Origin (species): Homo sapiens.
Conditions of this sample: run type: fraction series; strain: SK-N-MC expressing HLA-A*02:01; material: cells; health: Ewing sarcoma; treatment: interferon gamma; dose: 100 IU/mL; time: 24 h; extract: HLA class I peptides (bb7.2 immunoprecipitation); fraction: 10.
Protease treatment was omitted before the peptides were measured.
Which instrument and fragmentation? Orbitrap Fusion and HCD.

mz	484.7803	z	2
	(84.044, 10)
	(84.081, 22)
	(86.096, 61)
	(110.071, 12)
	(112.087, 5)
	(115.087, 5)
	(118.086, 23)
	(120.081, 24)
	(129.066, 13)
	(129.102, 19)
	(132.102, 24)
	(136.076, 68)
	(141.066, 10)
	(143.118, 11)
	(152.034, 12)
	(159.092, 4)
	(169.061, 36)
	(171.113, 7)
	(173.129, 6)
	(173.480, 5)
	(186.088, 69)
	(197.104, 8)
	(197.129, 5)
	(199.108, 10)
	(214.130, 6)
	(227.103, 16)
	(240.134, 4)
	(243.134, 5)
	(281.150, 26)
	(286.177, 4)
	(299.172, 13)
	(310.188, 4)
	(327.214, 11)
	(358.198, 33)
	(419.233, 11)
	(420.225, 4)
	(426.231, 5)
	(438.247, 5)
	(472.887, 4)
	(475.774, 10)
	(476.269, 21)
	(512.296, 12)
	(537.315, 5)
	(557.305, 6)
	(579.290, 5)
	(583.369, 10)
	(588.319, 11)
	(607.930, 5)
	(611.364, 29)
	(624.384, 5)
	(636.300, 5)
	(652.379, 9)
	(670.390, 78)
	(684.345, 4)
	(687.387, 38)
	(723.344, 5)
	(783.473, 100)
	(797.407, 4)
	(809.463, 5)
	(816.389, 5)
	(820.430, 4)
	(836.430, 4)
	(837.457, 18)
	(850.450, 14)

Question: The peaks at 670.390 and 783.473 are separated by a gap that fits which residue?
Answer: A gap of 113.083 fits leucine or isoleucine (L/I), residue mass 113.084.

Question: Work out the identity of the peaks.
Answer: 132.102 = y1, 358.198 = y3, 670.390 = y6, 783.473 = y7, 186.088 = b2, 299.172 = b3, 512.296 = b5, 611.364 = b6, 837.457 = b8, 419.233 = b8++, 243.134 = y2-H2O, 652.379 = y6-H2O, 169.061 = b2-NH3, 820.430 = b8-NH3, 583.369 = a6, 809.463 = a8, 475.774 = p-H2O++, 476.269 = p-NH3++, 143.118 = LG-CO internal, 171.113 = LG internal, 197.129 = VP internal, 199.108 = PE-CO internal, 214.130 = GR internal, 227.103 = PE internal, 327.214 = LGR internal, 84.044 = imm. E-H2O, 86.096 = imm. L/I, 112.087 = imm. R-NH3

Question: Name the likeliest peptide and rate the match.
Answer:
1) GQLGRVPEL [99%]

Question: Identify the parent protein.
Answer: Regulator of chromosome condensation (RCC1, P18754), residues 202 to 210.

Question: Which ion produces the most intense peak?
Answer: The ion observed at m/z 783.473 is y7. It represents the last 7 residues (LGRVPEL), charge 1+.